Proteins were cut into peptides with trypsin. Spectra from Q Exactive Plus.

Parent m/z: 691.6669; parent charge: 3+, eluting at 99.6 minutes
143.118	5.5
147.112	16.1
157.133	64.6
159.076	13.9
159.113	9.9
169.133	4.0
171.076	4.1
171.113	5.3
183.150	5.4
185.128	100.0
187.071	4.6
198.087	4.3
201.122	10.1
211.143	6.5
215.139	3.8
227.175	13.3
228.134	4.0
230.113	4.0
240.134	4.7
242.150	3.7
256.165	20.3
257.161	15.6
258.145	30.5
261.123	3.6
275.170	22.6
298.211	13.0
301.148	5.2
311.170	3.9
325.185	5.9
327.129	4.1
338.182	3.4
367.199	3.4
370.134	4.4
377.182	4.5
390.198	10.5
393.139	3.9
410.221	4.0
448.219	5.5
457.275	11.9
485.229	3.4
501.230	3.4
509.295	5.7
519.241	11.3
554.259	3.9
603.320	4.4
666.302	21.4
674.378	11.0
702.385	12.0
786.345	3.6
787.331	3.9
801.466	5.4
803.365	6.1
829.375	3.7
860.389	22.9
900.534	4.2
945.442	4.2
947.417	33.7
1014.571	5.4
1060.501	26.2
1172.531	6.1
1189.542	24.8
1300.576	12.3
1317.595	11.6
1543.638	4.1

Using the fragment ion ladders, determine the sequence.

Given a precursor m/z of 691.6669 and a charge of 3+, the neutral mass equals 2071.979 Da.

Take water plus a proton (19.018) as the start and read the y series from the C-terminus:
y1 147.112: +128.094 = K
y2 275.170: +128.058 = Q
y3 390.198: +115.028 = possibly D
y4 519.241: +129.043 = E
y5 666.302: +147.061 = F
y6 803.365: +137.063 = H
y7 860.389: +57.024 = G
y8 947.417: +87.028 = S
y9 1060.501: +113.084 = L/I
y10 1189.542: +129.041 = E
y11 1317.595: +128.053 = Q
Subtract the last y ion from the whole peptide (MH+): 755.39 = a gap of unknown composition

From a start of one proton (1.007), the b ions read from the N-terminal end:
b2 185.128: +184.121 = possibly A + L/I
b3 256.165: +71.037 = A

Between the cleavages of b 256.165 and y 1317.595, by the precursor mass: 500.23 = a gap of unknown composition

So far the sequence reads <gap 184.121>A<gap 500.23>QELSGHFE<gap 115.028>QK, with masses in place of the unread parts. L stands for leucine or isoleucine, which have the same mass.

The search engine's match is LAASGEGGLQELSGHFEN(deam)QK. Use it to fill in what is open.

The gap of 184.121 is LA, calculated 184.121.
The gap of 500.23 is SGEGGL, calculated 500.223.
The gap of 115.028 is N(deam), calculated 115.027.
The whole peptide comes to 2071.981 Da, against 2071.979 measured.

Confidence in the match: very high
Peak annotations: {"internal-GL-CO": 143.118, "y1": 147.112, "a2": 157.133, "internal-AS": 159.076, "internal-GL": 171.113, "b2": 185.128, "internal-GE": 187.071, "internal-LS": 201.122, "internal-GGL": 228.134, "internal-AAS": 230.113, "internal-LQ": 242.150, "b3": 256.165, "y2-H2O": 257.161, "y2-NH3": 258.145, "y2": 275.170, "b4-H2O": 325.185, "y3": 390.198, "y4-H2O": 501.230, "y4": 519.241, "y5": 666.302, "y6-NH3": 786.345, "y6": 803.365, "y7": 860.389, "y8": 947.417, "y9": 1060.501, "y10": 1189.542, "y11-NH3": 1300.576, "y11": 1317.595}